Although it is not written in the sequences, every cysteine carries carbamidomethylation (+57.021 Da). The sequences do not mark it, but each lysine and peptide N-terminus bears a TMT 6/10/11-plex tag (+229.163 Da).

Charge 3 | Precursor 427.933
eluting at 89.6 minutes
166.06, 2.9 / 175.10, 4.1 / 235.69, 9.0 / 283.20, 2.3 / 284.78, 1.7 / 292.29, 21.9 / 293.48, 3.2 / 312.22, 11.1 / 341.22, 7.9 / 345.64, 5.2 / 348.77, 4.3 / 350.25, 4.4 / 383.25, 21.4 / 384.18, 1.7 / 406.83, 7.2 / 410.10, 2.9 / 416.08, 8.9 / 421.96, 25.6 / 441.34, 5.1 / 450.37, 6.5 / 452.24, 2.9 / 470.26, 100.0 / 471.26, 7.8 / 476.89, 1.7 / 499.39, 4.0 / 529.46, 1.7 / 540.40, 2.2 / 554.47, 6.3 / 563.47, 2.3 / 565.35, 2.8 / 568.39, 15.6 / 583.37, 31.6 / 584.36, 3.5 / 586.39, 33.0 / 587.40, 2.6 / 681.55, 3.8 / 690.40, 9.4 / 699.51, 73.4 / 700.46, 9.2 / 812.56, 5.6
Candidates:
  VLGSLLSAHR [very high, 99%]
Formula: C54[13C]4H101N16[15N]O15
Monoisotopic mass: 1280.7768 Da
Bond coverage: 7 of 9
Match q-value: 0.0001
Protein match: ER degradation-enhancing alpha-mannosidase-like protein 1 (EDEM1, Q92611)
Species: Homo sapiens
Order taken from the database: V1-G3
Interpreted peaks: y4 = 470.26, b5 = 699.51, b4 = 586.39, y5 = 583.37, precursor-18^3 = 421.96, y5^2 = 292.29, y3 = 383.25, b4-18 = 568.39, y2 = 312.22, b5 isotope = 700.46, y4^2 = 235.69, b5-18^2 = 341.22, y4 isotope = 471.26, b6^2 = 406.83, b7^2 = 450.37, b9^2 = 554.47, b6 = 812.56, b7-18^2 = 441.34, b5^2 = 350.25, y6^2 = 348.77, y1 = 175.10, b3 = 499.39, b5-18 = 681.55, y5 isotope = 584.36, y4-18 = 452.24, y5-18 = 565.35, b4 isotope = 587.40, y5-18^2 = 283.20, y3 isotope = 384.18

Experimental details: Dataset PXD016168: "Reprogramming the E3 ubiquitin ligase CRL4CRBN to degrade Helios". Sample: Homo sapiens. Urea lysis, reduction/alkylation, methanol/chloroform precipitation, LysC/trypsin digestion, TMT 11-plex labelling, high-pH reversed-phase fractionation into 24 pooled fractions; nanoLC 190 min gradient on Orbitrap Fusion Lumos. The proteins were cleaved with trypsin. Fragmentation: CID; instrument: Orbitrap Fusion Lumos. The fragment scans are low resolution (about ±0.5 m/z).